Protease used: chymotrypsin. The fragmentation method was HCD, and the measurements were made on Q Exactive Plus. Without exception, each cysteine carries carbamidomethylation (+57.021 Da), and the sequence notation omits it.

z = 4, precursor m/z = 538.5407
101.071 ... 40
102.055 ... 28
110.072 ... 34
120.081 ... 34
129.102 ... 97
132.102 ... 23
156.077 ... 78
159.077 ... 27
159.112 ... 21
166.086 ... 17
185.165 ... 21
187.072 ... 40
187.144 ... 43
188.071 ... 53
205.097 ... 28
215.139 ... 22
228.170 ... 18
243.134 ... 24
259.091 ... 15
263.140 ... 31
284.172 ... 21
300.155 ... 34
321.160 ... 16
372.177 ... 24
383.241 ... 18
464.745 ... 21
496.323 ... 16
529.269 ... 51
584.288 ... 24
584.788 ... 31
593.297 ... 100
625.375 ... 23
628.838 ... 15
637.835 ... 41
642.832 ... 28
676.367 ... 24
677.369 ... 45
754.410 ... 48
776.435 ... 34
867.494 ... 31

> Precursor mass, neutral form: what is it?
Neutral mass = 4 × (m/z − 1.00728) = 2150.134 Da.

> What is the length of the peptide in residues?
It has 18 residues.

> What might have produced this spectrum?
RKDINATEEQVLEEIVKH
ID confidence: confident, 99%

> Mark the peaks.
156.077: y1 | 284.172: y2 | 383.241: y3 | 496.323: y4 | 754.410: y6 | 867.494: y7 | 464.745: b8++ | 529.269: b9++ | 593.297: b10++ | 642.832: b11++ | 584.288: b10-H2O++ | 584.788: b10-NH3++ | 372.177: internal-LEE | 101.071: immonium Q | 102.055: immonium E | 110.072: immonium H